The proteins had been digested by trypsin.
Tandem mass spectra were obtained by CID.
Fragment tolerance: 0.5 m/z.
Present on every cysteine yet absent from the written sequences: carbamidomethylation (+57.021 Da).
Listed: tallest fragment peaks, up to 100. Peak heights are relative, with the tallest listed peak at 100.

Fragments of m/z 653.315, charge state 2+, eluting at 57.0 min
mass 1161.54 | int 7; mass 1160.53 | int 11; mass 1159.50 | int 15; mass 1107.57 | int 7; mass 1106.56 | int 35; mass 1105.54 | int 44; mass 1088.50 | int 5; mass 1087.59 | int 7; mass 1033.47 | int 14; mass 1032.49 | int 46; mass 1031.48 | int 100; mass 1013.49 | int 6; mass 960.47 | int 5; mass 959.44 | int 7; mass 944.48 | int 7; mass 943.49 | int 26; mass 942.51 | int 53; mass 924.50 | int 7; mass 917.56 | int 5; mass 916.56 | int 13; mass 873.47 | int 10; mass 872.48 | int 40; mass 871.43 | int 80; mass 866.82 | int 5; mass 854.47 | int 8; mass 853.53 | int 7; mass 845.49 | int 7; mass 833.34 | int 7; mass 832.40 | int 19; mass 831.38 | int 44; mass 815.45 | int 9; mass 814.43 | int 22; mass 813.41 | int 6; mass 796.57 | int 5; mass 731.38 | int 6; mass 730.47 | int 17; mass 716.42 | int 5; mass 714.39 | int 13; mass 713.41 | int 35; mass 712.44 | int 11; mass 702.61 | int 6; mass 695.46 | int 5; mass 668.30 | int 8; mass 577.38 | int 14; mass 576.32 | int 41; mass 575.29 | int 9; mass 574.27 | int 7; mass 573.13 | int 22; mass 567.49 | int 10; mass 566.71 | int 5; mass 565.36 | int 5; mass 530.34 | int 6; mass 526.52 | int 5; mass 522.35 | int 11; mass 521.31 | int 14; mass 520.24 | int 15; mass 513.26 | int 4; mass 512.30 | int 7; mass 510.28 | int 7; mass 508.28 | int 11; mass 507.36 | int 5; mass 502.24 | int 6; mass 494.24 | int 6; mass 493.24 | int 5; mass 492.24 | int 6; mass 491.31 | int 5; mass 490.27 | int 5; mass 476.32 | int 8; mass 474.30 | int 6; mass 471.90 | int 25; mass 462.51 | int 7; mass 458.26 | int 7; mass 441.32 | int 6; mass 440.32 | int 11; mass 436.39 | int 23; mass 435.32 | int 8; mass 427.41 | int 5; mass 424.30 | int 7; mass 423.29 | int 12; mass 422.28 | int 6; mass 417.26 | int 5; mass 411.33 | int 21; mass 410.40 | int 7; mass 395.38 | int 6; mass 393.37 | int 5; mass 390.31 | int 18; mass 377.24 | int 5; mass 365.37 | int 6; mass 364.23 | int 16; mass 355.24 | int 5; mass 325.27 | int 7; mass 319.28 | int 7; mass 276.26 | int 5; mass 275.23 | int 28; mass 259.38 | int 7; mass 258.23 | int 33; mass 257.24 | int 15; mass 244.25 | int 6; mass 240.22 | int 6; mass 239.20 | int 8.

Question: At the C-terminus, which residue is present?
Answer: The residue is lysine (K).

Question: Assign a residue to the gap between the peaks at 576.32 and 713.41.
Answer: A difference of 137.09 is observed; it matches histidine (H), residue mass 137.06.

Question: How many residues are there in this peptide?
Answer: Residues: 11.

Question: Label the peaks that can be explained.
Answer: 275.23 = y(2)+ +QK, 390.31 = y(3)+ +D, 576.32 = y(4)+ +W, 713.41 = y(5)+ +H, 814.43 = y(6)+ +T, 871.43 = y(7)+ +G, 436.39 = y(7)++, 942.51 = y(8)+ +A, 471.90 = y(8)++, 1105.54 = y(9)+ +Y, 364.23 = b(3)+ +SIY, 435.32 = b(4)+ +A, 492.24 = b(5)+ +G, 730.47 = b(7)+ +TH, 916.56 = b(8)+ +W, 1031.48 = b(9)+ +D, 1159.50 = b(10)+ +Q, 257.24 = y(2)-H2O+, 258.23 = y(2)-NH3+, 695.46 = y(5)-H2O+, 853.53 = y(7)-H2O+, 854.47 = y(7)-NH3+, 924.50 = y(8)-H2O+, 1087.59 = y(9)-H2O+, 417.26 = b(4)-H2O+, 474.30 = b(5)-H2O+, 575.29 = b(6)-H2O+, 712.44 = b(7)-H2O+, 1013.49 = b(9)-H2O+, 565.36 = a(6)+, 365.37 = b(3)+ isotope, 577.38 = y(4)+ isotope, 714.39 = y(5)+ isotope, 731.38 = b(7)+ isotope, 815.45 = y(6)+ isotope, 872.48 = y(7)+ isotope, 917.56 = b(8)+ isotope, 943.49 = y(8)+ isotope, 1032.49 = b(9)+ isotope, 1106.56 = y(9)+ isotope, 1160.53 = b(10)+ isotope

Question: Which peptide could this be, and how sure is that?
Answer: SIYAGTHWDQK (99%)

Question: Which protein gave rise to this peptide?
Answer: Zn-dependent protease (B9G79_14955, A0A1Z3NDL9, Bdellovibrio bacteriovorus), residues 191 to 201.